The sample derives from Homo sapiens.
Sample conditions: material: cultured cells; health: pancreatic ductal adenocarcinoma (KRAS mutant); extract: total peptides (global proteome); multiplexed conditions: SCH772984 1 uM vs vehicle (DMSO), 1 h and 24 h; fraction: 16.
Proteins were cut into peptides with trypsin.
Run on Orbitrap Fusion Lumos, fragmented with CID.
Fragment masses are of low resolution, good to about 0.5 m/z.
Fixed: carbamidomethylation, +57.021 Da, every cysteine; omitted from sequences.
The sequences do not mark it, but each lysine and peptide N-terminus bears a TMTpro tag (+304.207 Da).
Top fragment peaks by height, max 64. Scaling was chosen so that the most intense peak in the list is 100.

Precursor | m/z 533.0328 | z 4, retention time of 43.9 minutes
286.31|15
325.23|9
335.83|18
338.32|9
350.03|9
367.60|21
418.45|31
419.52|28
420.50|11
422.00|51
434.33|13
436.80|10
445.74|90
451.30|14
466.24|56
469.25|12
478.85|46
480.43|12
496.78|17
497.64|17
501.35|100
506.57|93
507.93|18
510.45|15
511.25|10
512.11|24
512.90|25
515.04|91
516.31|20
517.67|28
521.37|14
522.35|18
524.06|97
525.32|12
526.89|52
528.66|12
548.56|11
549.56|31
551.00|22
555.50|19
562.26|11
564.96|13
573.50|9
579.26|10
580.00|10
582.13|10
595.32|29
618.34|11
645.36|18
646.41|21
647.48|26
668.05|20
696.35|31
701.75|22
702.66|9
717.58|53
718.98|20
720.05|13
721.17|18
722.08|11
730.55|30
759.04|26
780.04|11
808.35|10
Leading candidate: HEVPPHVYAVTEGAYR (98%)
Modified residues: only the fixed ones
Calculated monoisotopic mass: 2128.1026 Da
Mass error: -0.3 ppm
Bonds covered: 10 of 15
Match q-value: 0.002
Protein match: Myosin-14 (MYH14, Q7Z406)
Protein positions: 168-183
Species: Homo sapiens
Residues the ladder does not order: H1-E2, P4-H6, G13-A14, Y15-R16
Assignments:
b6^2+: 501.35
y9^2+: 515.04
b9^3+: 445.74
y4: 466.24
b10^2+: 717.58
b8^3+: 422.00
b10^3+: 478.85
y6: 696.35
y13^2+: 730.55
y5: 595.32
b7^2+: 551.00
b9^2+: 668.05
b3^2+: 335.83
b2^2+: 286.31
y10^2+: 564.96
y14^2+: 780.04
y2: 338.32